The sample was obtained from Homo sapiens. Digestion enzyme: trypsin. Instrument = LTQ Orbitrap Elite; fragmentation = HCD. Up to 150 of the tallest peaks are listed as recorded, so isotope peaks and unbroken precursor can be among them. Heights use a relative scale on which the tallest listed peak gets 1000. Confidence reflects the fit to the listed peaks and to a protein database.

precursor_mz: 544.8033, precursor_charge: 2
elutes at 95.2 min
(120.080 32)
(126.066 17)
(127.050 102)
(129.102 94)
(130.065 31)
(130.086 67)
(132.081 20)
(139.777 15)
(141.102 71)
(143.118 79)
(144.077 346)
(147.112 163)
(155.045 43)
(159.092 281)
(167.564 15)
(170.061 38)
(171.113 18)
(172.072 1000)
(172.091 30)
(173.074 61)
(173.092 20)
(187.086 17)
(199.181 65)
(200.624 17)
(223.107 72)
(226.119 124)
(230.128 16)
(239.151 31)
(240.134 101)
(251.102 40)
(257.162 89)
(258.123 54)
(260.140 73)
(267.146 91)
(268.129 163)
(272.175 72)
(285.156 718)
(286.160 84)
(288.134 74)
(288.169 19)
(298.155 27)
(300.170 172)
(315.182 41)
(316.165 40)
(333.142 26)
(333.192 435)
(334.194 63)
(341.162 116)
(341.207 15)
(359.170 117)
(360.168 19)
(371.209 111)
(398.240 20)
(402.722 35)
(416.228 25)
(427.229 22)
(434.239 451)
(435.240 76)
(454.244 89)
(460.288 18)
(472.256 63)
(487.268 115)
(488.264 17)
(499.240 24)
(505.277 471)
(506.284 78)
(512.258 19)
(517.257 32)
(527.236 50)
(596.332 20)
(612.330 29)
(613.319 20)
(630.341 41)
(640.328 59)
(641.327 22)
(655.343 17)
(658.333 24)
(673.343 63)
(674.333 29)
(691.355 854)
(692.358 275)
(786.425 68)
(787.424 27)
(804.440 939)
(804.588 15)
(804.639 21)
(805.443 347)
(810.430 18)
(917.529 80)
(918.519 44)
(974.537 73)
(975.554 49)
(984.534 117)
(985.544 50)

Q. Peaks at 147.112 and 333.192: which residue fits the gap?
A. Measured gap 186.080 versus residue mass 186.079: a match to tryptophan (W).

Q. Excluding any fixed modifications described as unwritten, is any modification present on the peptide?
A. No, none to report.

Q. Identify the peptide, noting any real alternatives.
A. NGIIWATWK - fairly confident, 90%

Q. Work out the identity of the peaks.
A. y1-H2O 129.102; y1-NH3 130.086; int. GI-CO 143.118; a2 144.077; y1 147.112; b2-NH3 155.045; imm W 159.092; int. GI 171.113; b2 172.072; b2 13C 173.074; int. AT 173.092; int. WA-CO 230.128; a3 257.162; int. WA 258.123; int. TW-CO 260.140; b3-H2O 267.146; b3-NH3 268.129; int. IW-CO 272.175; b3 285.156; b3 13C 286.160; int. TW 288.134; int. IW 300.170; y2-H2O 315.182; y2-NH3 316.165; y2 333.192; y2 13C 334.194; int. WAT-H2O 341.162; int. WAT 359.170; int. IWA 371.209; b4 398.240; y6++ 402.722; y3-H2O 416.228; y3 434.239; y3 13C 435.240; int. IWAT 472.256; y4-H2O 487.268; y4 505.277; y4 13C 506.284; y5-H2O 673.343; y5-NH3 674.333; y5 691.355; y5 13C 692.358; y6-H2O 786.425; y6-H2O 13C 787.424; y6 804.440; y6 13C 805.443; y7 917.529; y8 974.537

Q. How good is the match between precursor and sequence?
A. With a calculated m/z of 544.7980, the error comes to +9.7 ppm.

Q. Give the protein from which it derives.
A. Fibrinogen gamma chain (FGG, P02679), residues 391 to 399.

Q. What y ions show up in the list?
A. y1, y2, y3, y4, y5, y6, y7 and y8.

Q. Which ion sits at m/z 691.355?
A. Ion y5 is the peak at m/z 691.355: the last 5 residues (WATWK), charge 1+.